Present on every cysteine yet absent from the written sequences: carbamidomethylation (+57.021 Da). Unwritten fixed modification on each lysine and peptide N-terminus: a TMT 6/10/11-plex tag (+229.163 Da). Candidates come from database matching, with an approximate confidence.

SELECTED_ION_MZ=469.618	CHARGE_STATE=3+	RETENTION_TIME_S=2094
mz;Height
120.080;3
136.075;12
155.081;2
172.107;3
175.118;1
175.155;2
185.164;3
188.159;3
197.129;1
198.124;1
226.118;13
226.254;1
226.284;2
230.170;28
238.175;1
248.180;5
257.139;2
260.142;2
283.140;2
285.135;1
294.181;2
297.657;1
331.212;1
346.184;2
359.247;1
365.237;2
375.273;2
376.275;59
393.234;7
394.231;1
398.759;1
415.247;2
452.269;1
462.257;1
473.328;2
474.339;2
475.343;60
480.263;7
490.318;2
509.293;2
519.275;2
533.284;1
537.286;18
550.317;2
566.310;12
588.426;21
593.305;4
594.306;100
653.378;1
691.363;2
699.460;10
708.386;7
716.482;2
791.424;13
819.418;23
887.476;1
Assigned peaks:
m/z 136.075: immonium Y
m/z 155.081: int. GP
m/z 198.124: int. PQ-CO
m/z 226.118: int. PQ
m/z 230.170: intact tag
m/z 238.175: y2 2+
m/z 283.140: int. GPQ
m/z 359.247: y1-NH3
m/z 365.237: a1
m/z 376.275: y1
m/z 393.234: b1
m/z 398.759: y5-NH3 2+
m/z 452.269: a2
m/z 462.257: b2-H2O
m/z 475.343: y2
m/z 480.263: b2
m/z 509.293: a3
m/z 519.275: b3-H2O
m/z 537.286: b3
m/z 566.310: a4
m/z 588.426: y3
m/z 594.306: b4
m/z 691.363: b5
m/z 699.460: y4-NH3
m/z 716.482: y4
m/z 791.424: a6
m/z 819.418: b6
Proposed sequence: YSGGPQIVK (very strong, 99%)
Mods: only the fixed ones
Formula: C59[13C]8H109N13[15N]2O17
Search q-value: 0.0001
Source protein: Serine/threonine-protein phosphatase 2A 56 kDa regulatory subunit delta isoform (PPP2R5D, Q14738)
Location: 74-82
Species: Homo sapiens
Stretches of unproven order: none

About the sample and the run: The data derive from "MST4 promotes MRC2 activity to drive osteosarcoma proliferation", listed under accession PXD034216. The sample was obtained from Homo sapiens. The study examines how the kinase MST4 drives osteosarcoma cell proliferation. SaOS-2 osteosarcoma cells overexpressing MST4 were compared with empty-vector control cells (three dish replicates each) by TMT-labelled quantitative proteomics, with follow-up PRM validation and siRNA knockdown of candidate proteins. Conditions of this sample: strain: SaOS-2; material: osteosarcoma cells; tmt mix: MST4 overexpression and empty vector control, three replicates each. Enzymatic digestion was performed using trypsin. Spectra from Orbitrap Fusion, fragmentation method HCD.